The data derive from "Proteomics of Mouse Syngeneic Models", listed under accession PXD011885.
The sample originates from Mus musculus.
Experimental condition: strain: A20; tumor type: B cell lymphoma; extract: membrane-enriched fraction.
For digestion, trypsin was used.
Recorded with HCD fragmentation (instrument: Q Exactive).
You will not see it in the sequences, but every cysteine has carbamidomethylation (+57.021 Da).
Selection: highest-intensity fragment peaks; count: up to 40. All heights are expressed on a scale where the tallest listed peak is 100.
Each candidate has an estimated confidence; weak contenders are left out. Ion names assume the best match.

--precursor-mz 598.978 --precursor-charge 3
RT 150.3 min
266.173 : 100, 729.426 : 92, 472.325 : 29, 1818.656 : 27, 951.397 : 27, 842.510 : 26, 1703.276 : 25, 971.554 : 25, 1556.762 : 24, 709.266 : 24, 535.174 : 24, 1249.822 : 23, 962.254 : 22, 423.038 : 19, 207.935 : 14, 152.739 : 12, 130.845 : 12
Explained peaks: {"y4": 472.325, "y6": 729.426, "y7": 842.510, "y8": 971.554}
Candidate sequences: {"MFETMAIEIEQLLAR": "90%"}
Theoretical neutral mass: 1793.9056 Da | Protein: Golgi SNAP receptor complex member 1 (Gosr1, O88630) | Protein positions: 66-80 | Taxon: Mus musculus | Measured neutral mass: 1793.912 Da | Stretches of unproven order: M1-I7, E10-Q11, L12-R15